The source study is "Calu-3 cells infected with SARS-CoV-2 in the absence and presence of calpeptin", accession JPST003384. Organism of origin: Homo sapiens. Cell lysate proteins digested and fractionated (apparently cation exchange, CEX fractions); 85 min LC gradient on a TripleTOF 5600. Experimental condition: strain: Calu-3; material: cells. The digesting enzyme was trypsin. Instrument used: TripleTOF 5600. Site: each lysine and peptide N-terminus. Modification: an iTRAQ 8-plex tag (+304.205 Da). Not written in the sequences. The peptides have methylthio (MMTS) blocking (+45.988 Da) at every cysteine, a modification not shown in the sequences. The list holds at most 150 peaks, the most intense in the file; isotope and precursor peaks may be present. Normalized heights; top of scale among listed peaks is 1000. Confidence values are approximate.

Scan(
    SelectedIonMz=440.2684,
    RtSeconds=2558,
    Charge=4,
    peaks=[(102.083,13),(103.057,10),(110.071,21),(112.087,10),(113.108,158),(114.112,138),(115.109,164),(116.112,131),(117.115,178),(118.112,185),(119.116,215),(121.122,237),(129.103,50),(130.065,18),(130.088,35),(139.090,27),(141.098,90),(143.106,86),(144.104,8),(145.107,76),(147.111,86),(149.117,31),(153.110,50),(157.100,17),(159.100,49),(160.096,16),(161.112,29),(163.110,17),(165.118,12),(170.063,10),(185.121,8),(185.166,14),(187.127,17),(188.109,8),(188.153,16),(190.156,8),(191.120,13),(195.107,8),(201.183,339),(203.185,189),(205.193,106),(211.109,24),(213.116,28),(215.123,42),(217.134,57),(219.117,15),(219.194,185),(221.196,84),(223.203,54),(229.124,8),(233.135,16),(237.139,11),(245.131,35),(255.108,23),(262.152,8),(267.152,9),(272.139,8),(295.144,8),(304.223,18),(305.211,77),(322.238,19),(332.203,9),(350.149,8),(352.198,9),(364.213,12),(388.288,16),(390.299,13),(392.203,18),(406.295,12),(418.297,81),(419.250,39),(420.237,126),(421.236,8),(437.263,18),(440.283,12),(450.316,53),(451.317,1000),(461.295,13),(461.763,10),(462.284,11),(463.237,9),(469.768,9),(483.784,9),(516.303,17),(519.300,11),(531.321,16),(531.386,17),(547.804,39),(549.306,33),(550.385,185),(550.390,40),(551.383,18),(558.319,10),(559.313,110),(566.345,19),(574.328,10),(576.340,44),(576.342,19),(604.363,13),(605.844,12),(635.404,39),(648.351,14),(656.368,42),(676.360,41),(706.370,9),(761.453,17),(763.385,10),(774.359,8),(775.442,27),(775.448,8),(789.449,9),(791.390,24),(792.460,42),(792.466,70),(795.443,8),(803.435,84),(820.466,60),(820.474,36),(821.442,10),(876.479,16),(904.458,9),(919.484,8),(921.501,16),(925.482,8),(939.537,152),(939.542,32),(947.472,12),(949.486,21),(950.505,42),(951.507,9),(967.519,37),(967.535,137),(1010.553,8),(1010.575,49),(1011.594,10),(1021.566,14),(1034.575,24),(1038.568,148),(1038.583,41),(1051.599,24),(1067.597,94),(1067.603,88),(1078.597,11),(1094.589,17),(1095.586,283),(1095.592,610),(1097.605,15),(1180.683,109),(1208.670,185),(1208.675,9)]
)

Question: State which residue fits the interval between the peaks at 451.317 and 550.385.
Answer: The gap amounts to 99.068; the matching residue is valine (V) at residue mass 99.068.

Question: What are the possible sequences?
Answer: DRPFFAGLVK, 0.99

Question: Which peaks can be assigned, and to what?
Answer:
y1: 451.317
y2: 550.385
b1: 420.237
b2: 576.340
b4: 820.466
b5: 967.535
b6: 1038.568
b7: 1095.586
b8: 1208.670
b2-NH3: 559.313
b3-NH3: 656.368
b4-NH3: 803.435
b5-NH3: 950.505
a4: 792.466
a5: 939.537
a6: 1010.575
a7: 1067.597
a8: 1180.683
immonium R-NH3: 112.087
cleaved tag: 305.211
tag reporter: 113.108
tag reporter: 114.112
tag reporter: 115.109
tag reporter: 116.112
tag reporter: 117.115
tag reporter: 118.112
tag reporter: 119.116
tag reporter: 121.122
b1 isotope: 421.236
y2 isotope: 551.383
b5-NH3 isotope: 951.507

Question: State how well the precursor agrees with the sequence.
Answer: Error in ppm: -0.3 (calculated m/z 440.2685).

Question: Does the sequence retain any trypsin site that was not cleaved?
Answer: Missed sites: 0.